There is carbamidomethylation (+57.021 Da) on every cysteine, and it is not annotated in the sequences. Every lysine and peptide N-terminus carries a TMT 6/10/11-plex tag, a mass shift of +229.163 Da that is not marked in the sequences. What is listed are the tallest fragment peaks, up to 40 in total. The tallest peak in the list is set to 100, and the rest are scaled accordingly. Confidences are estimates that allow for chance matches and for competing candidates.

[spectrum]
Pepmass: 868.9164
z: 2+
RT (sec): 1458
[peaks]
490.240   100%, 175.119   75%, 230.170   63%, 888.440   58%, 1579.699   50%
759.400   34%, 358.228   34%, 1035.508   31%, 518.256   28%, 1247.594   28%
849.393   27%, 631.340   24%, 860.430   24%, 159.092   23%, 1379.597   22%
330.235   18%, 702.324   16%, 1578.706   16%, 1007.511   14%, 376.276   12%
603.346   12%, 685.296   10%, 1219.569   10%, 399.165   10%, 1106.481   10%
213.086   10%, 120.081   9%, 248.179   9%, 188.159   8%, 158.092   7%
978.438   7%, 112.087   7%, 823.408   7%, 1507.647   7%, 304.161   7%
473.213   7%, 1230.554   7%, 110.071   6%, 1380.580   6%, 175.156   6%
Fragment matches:
  175.119 y1+ +R
  304.161 y2+ +E
  490.240 y3+ +W
  702.324 y5+ +PD
  849.393 y6+ +F
  978.438 y7+ +E
  1106.481 y8+ +Q
  1219.569 y9+ +L
  1379.597 y10+ +C
  358.228 b1+ +Q
  518.256 b2+ +C
  631.340 b3+ +L
  759.400 b4+ +Q
  888.440 b5+ +E
  1035.508 b6+ +F
  1247.594 b8+ +PD
  158.092 y1-NH3+
  473.213 y3-NH3+
  685.296 y5-NH3+
  1230.554 b8-NH3+
  330.235 a1+
  603.346 a3+
  1007.511 a6+
  213.086 internal-PD
  399.165 internal-PDW
  112.087 imm R-NH3
  120.081 imm F
  159.092 imm W
  230.170 cleaved tag
Peptide: QCLQEFPDWER
Match probability: 99%
Modifications: only the fixed ones
Chemical formula: C74[13C]4H114N19[15N]O23S
Calculated monoisotopic mass: 1735.8191 Da
Precursor mass error: -0.5 ppm
Matched intensity: 82%
Bond coverage: 9 of 10
Organism: Gallus gallus
Observed mass: 1735.818 Da

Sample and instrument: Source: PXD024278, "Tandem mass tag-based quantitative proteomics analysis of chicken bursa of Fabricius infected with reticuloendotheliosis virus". The sample was taken from Gallus gallus. Proteolysis was carried out with trypsin. Spectra were recorded on Q Exactive Plus using HCD fragmentation.